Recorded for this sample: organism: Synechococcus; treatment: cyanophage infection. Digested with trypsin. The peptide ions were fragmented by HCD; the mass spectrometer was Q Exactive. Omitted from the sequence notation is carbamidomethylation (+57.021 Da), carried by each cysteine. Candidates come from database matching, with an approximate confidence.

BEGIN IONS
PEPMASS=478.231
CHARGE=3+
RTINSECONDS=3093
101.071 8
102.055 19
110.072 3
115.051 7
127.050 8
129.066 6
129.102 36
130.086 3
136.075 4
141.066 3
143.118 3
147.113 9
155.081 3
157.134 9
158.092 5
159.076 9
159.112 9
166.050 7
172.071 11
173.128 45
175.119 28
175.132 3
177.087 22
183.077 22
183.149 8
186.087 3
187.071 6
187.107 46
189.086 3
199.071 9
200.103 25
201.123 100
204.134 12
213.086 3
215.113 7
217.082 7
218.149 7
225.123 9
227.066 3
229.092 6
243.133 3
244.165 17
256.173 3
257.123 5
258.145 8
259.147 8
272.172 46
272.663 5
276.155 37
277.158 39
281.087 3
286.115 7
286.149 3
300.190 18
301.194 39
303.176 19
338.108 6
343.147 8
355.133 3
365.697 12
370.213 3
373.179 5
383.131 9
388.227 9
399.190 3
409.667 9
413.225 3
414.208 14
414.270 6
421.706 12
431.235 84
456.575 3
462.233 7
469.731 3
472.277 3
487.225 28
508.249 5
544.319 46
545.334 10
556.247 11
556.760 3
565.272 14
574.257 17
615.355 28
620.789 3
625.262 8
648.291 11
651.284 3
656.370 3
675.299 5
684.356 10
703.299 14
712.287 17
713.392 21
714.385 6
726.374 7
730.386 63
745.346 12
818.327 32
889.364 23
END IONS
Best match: GRGTDSEDAIQQR (prob. 99%)
Modifications: none
Formula: C55H93N21O24
Theoretical neutral mass: 1431.6702 Da
Share of listed intensity explained: 35%
Bonds covered: 8 of 12
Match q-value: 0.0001
Order taken from the database: G1-D5
Ion assignments: {"101.071": "imm. Q", "102.055": "imm. E", "158.092": "y1-17", "175.119": "y1", "272.663": "y4^2+", "286.149": "y2-17", "303.176": "y2", "343.147": "b7-18^2+", "365.697": "y6^2+", "409.667": "b8^2+", "413.225": "y3-18", "414.208": "y3-17", "421.706": "y7-17^2+", "431.235": "y3", "487.225": "b5", "544.319": "y4", "556.247": "b6-18", "574.257": "b6", "615.355": "y5", "703.299": "b7", "730.386": "y6", "818.327": "b8", "889.364": "b9"}